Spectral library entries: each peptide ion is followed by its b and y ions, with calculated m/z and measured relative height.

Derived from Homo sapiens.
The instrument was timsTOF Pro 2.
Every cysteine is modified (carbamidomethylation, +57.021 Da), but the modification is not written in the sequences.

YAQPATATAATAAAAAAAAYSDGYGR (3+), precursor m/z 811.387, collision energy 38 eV
232.140, int 15 <y2>
363.166, int 73 <b3>
452.225, int 18 <y4>
531.256, int 15 <b5>
551.252, int 22 <y11^2>
567.252, int 23 <y5>
586.770, int 18 <y12^2>
622.289, int 22 <y13^2>
632.304, int 15 <b6>
654.284, int 50 <y6>
657.807, int 22 <y14^2>
703.341, int 3 <b7>
779.368, int 23 <y17^2>
804.389, int 12 <b8>
817.348, int 52 <y7>
865.411, int 30 <y19^2>
875.426, int 21 <b9>
888.385, int 72 <y8>
900.929, int 18 <y20^2>
946.463, int 16 <b10>
959.422, int 100 <y9>
1030.459, int 13 <y10>
1035.498, int 23 <y23^2>
1047.510, int 19 <b11>
1101.496, int 15 <y11>
1118.548, int 7 <b12>
1172.533, int 8 <y12>
1243.570, int 7 <y13>
1314.607, int 3 <y14>
1331.659, int 12 <b15>
1402.696, int 3 <b16>

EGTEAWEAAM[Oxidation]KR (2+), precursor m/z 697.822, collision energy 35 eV
288.119, int 7 <b3>
417.162, int 29 <b4>
488.199, int 47 <b5>
521.286, int 45 <y4>
592.324, int 100 <y5>
674.278, int 27 <b6>
721.366, int 89 <y6>
803.321, int 23 <b7>
907.445, int 61 <y7>
978.483, int 19 <y8>
1107.525, int 56 <y9>

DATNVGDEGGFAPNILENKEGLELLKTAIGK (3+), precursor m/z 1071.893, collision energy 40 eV
288.119, int 73 <b3>
402.162, int 87 <b4>
501.230, int 81 <b5>
558.252, int 83 <b6>
673.279, int 36 <b7>
757.451, int 91 <y14^2>
802.321, int 100 <b8>
859.343, int 45 <b9>
1063.433, int 16 <b11>
1064.993, int 91 <b21^2>
1134.470, int 53 <b12>
1271.200, int 72 <y24^2>
1271.757, int 17 <y12>
1299.140, int 56 <b25^2>
1357.224, int 70 <y26^2>
1406.758, int 44 <y27^2>
1642.937, int 56 <y15>

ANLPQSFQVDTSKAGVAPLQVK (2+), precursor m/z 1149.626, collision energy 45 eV
584.377, int 66 <y5>
655.414, int 58 <y6>
811.504, int 49 <y8>
985.510, int 100 <b9>
1097.668, int 21 <y11>

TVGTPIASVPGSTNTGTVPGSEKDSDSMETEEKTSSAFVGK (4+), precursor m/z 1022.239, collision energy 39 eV
359.193, int 100 <b4>
450.271, int 77 <y4>
521.308, int 69 <y5>
569.329, int 77 <b6>
608.340, int 86 <y6>
826.467, int 55 <b9>
924.515, int 46 <y9>
1175.024, int 76 <y22^2>
1283.648, int 62 <y12>
1352.119, int 79 <y26^2>

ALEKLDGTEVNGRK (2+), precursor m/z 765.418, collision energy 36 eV
360.235, int 100 <y3>
555.350, int 46 <b5>
670.377, int 11 <b6>
860.458, int 77 <y8>
975.485, int 63 <y9>
1088.569, int 12 <y10>